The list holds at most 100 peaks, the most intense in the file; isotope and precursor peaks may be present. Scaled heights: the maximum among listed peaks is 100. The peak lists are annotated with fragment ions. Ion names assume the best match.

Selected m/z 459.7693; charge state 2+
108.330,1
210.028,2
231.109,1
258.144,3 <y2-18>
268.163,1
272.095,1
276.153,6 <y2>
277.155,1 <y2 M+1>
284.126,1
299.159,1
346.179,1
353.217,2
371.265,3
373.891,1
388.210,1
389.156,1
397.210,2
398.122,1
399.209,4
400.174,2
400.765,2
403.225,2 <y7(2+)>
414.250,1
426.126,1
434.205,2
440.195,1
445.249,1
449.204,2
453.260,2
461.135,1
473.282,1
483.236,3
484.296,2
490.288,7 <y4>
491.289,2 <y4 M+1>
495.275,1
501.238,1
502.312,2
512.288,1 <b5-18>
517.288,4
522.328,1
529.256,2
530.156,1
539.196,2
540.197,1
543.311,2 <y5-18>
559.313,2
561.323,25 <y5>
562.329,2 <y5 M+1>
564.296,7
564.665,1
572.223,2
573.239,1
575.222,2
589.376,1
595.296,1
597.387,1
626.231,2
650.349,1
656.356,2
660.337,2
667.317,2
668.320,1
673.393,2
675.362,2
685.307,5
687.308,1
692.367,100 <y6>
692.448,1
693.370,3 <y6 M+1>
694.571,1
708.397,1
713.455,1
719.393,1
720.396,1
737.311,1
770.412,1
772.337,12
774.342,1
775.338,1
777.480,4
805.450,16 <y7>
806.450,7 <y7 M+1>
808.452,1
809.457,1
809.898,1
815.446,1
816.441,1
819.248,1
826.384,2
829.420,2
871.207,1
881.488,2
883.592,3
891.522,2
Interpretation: LLMATLEK
Confidence: 99%
Calculated mass: 917.5256 Da; Matched intensity: 57%; Bonds covered: 5 of 7; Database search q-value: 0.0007; Species: Flavobacterium johnsoniae; Precursor neutral mass: 917.524 Da

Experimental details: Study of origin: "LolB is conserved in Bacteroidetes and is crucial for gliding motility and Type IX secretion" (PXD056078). The sample comes from Flavobacterium johnsoniae. Proteolysis: trypsin. Instrument used: timsTOF Pro.